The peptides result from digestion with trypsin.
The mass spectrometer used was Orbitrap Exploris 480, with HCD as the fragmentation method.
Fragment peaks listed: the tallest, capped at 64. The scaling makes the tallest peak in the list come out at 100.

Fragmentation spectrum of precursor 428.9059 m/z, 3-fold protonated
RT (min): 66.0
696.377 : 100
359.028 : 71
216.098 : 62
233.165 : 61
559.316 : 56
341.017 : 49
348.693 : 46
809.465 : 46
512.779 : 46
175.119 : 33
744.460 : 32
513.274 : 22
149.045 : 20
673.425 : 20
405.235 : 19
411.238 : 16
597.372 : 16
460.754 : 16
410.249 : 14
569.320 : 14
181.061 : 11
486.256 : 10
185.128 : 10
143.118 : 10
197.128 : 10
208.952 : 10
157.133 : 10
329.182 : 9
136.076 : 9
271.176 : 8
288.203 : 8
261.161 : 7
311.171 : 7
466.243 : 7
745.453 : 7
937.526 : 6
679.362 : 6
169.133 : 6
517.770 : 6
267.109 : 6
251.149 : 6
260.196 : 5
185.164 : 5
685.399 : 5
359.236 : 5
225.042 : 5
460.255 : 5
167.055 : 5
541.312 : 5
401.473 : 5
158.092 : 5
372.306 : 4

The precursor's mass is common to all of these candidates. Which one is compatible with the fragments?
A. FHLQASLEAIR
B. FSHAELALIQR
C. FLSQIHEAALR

Answer: C, FLSQIHEAALR.

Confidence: 99%
Ions assigned: 157.133 (internal-AL-CO); 158.092 (y1-NH3+); 175.119 (y1+); 185.128 (internal-AL); 216.098 (internal-SQ); 233.165 (a2+); 251.149 (internal-IH); 261.161 (b2+); 267.109 (internal-HE); 271.176 (y2-NH3+); 288.203 (y2+); 311.171 (internal-LSQ-H2O); 329.182 (internal-LSQ); 348.693 (y6++); 359.236 (y3+); 405.235 (y7++); 460.255 (y8-H2O++); 460.754 (y8-NH3++); 466.243 (internal-SQIH); 512.779 (y9++); 541.312 (y5-H2O+); 559.316 (y5+); 569.320 (y10++); 679.362 (y6-NH3+); 696.377 (y6+); 809.465 (y7+); 937.526 (y8+)